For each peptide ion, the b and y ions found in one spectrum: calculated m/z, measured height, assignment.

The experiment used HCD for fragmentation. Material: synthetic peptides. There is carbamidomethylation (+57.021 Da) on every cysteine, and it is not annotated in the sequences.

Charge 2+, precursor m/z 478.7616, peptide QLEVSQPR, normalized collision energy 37
175.119|120 "y1",242.150|56 "b2",244.135|5 "y4++",272.172|426 "y2",371.193|44 "b3",400.230|115 "y3",
470.261|114 "b4",487.262|966 "y4",586.331|671 "y5",685.352|8 "b6",715.373|999 "y6",828.457|127 "y7"

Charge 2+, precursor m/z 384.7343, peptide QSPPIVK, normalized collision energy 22
147.113|232 "y1",216.098|128 "b2",228.663|2 "y4++",246.181|171 "y2",277.189|999 "y5++",320.705|24 "y6++",
359.265|99 "y3",456.318|475 "y4",523.287|9 "b5",553.371|805 "y5",622.356|16 "b6",640.403|75 "y6"

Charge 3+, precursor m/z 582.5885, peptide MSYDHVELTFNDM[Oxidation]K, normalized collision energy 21
147.113|95 "y1",219.080|96 "b2",294.148|61 "y2",335.647|39 "y5++",367.152|21 "b6++",386.171|55 "y6++",
431.674|90 "b7++",442.713|36 "y7++",488.216|51 "b8++",523.218|100 "y4",538.740|102 "b9++",625.298|37 "y10++",
634.229|22 "b5",669.295|17 "b11++",670.286|181 "y5",682.811|47 "y11++",726.809|49 "b12++",764.343|414 "y12++",
771.334|161 "y6",807.859|999 "y13++",862.340|88 "b7",884.418|62 "y7",975.424|75 "b8",1013.461|58 "y8",
1076.472|27 "b9"

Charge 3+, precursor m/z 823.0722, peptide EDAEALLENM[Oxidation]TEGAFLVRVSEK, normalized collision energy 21
147.113|66 "y1",245.077|68 "b2",316.114|85 "b3",445.157|85 "b4",516.194|104 "b5",629.278|132 "b6",
741.885|57 "y13++",742.362|124 "b7",798.906|322 "y14++",863.427|669 "y15++",919.969|999 "y16++",976.512|560 "y17++",
1012.030|340 "y18++",1076.551|133 "y19++",1112.070|94 "y20++",1169.583|58 "y21++"

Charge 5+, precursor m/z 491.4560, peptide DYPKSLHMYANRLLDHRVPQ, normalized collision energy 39
147.076|392 "y1",244.129|583 "y2",279.098|82 "b2",318.682|27 "y5++",343.198|70 "y3",499.299|128 "y4",
583.970|120 "y14+++",624.352|63 "y10++",636.358|999 "y5",659.871|196 "y11++",693.374|89 "y17+++",704.358|67 "b17+++",
704.361|67 "b6",741.402|331 "y12++",751.385|69 "y6",806.922|301 "y13++",864.469|60 "y7",875.452|108 "y14++",
975.510|43 "y16++"

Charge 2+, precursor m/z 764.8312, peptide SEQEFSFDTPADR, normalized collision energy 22
175.119|49 "y1",217.082|157 "b2",290.146|17 "y2",345.140|235 "b3",458.236|635 "y4",474.183|436 "b4",
528.243|29 "y9++",559.283|286 "y5",621.251|308 "b5",656.794|524 "y11++",674.310|384 "y6",708.284|169 "b6",
821.379|451 "y7",855.352|62 "b7",908.411|999 "y8",970.379|89 "b8",1055.479|728 "y9",1071.427|168 "b9",
1184.522|359 "y10",1312.580|91 "y11",1354.543|25 "b12"

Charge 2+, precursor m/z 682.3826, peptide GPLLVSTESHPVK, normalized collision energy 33
147.113|92 "y1",155.081|555 "b2",246.181|28 "y2",268.166|892 "b3",343.234|320 "y3",381.250|313 "b4",
442.727|7 "y8++",480.318|143 "b5",492.261|15 "y9++",548.803|52 "y10++",567.325|143 "y5",605.346|12 "y11++",
653.872|20 "y12++",696.367|77 "y6",797.415|176 "y7",884.447|999 "y8",983.516|832 "y9",1021.531|43 "b10",
1096.600|302 "y10",1209.684|99 "y11",1217.652|14 "b12"

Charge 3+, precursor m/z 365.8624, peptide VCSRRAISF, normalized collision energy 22
166.086|251 "y1",253.118|54 "y2",260.106|20 "b2",330.174|22 "b5++",365.693|97 "b6++",366.202|219 "y3",
418.741|189 "y7++",422.235|153 "b7++",465.751|622 "b8++",498.756|999 "y8++"

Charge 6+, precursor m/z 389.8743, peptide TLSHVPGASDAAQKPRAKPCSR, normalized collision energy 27
175.119|254 "y1",260.121|162 "y4++",324.168|522 "y5++",367.210|166 "y9+++",409.896|213 "y10+++",433.575|887 "y11+++",
439.230|368 "b4",457.254|749 "y12+++",486.264|999 "y8++",495.597|627 "y13+++",519.234|271 "y4",524.607|423 "y14+++",
548.286|238 "y15+++",550.311|727 "y9++",567.293|189 "y16+++",614.341|738 "y10++",649.859|656 "y11++",685.378|435 "y12++",
742.891|230 "y13++",786.407|230 "y14++"